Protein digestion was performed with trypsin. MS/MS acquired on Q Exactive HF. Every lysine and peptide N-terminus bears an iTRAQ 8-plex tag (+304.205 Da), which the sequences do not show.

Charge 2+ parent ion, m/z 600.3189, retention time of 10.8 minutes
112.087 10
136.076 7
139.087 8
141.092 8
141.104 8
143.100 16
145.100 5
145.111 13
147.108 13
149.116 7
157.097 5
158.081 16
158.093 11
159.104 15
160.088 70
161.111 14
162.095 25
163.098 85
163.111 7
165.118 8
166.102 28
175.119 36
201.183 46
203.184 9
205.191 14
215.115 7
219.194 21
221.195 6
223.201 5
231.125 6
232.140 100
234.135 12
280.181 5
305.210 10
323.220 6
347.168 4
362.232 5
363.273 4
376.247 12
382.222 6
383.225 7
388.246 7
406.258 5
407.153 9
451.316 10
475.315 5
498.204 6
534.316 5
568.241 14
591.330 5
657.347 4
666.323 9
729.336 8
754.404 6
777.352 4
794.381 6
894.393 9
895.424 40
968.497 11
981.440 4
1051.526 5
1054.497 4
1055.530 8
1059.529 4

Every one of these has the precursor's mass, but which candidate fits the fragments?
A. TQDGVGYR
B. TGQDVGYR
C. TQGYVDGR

The answer is C. Per candidate, the matched b and y ions number 5 for A, 4 for B and 9 for C.

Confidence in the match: confident
Peak identities: Imm-R-NH3 (112.087) | Imm-Y (136.076) | y1-NH3 (158.093) | y1 (175.119) | y2-NH3 (215.115) | y2 (232.140) | tag ion (305.210) | y3 (347.168) | b1 (406.258) | b2 (534.316) | y6 (666.323) | b4 (754.404) | y7-NH3 (777.352) | y7 (794.381) | b6 (968.497)